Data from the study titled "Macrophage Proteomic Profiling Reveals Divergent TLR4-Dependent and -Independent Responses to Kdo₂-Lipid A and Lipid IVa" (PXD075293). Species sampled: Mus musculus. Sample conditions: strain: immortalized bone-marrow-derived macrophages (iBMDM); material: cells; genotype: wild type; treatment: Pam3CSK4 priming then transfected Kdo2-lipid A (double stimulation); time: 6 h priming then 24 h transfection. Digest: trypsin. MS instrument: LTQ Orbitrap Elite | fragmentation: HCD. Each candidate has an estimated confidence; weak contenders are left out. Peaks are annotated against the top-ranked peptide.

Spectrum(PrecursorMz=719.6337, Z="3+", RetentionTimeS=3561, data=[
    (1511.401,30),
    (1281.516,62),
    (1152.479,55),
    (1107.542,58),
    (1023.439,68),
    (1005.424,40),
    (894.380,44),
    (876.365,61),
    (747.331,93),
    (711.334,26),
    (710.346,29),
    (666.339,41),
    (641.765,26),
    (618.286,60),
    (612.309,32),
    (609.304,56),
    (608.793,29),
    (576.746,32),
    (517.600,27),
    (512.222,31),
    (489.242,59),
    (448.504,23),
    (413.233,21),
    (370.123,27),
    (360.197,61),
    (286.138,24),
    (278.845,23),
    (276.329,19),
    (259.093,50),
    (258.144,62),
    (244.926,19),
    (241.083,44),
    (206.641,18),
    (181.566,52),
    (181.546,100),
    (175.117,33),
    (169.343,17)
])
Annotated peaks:
* 175.117 = y1 +R
* 360.197 = y3 +GQ
* 489.242 = y4 +E
* 618.286 = y5 +E
* 747.331 = y6 +E
* 876.365 = y7 +E
* 1005.424 = y8 +E
* 286.138 = b2 +D(+57.02)L
* 894.380 = b7
* 1023.439 = b8 +E
* 512.222 = b8++
* 1152.479 = b9 +E
* 576.746 = b9++
* 1281.516 = b10 +E
* 258.144 = a2
* 241.083 = int EE-H2O
* 259.093 = int EE
Top candidate: D(+57.02)LIHDQDEEEEEEEGQR
Chance of being right: 0.40
Also possible: (+57.02)-DLIHDQDEEEEEEEGQR (confidence 0.15); DLIH(+57.02)DQDEEEEEEEGQR (confidence 0.05); anything else (confidence 0.40)